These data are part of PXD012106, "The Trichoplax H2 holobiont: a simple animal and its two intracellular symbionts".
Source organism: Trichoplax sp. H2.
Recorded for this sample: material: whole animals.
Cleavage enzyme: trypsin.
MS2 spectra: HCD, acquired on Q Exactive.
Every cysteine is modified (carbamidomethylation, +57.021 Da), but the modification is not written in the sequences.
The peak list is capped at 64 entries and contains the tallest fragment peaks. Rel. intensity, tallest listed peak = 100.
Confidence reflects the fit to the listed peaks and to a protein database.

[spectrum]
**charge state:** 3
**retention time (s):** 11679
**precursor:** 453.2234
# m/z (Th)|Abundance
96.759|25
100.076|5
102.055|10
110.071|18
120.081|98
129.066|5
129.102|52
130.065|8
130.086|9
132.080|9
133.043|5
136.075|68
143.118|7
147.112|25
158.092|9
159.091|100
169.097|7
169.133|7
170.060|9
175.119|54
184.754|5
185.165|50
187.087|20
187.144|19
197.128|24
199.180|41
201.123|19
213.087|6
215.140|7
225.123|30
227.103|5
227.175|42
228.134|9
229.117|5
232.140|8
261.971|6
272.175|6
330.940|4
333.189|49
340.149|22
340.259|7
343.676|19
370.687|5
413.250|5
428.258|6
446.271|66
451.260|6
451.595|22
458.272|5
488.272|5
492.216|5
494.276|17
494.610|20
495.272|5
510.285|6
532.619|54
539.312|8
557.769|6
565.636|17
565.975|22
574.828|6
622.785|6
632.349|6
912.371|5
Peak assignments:
159.091,imm(W)
120.081,imm(F)
136.075,imm(Y)
446.271,y4
175.119,y1
333.189,y3
158.092,y1-17
232.140,y2
632.349,y5
557.769,y9(2+)
428.258,y4-18
227.103,b2-17
Top hit: DKDGYFWITGR, firm, 99%
Modifications: none; Molecular formula: C63H88N16O18; Mass error: +1.6 ppm; Explained intensity: 38%; Cleavages seen: 6 of 10; Order not shown by the fragments: D1-K2, D3-F6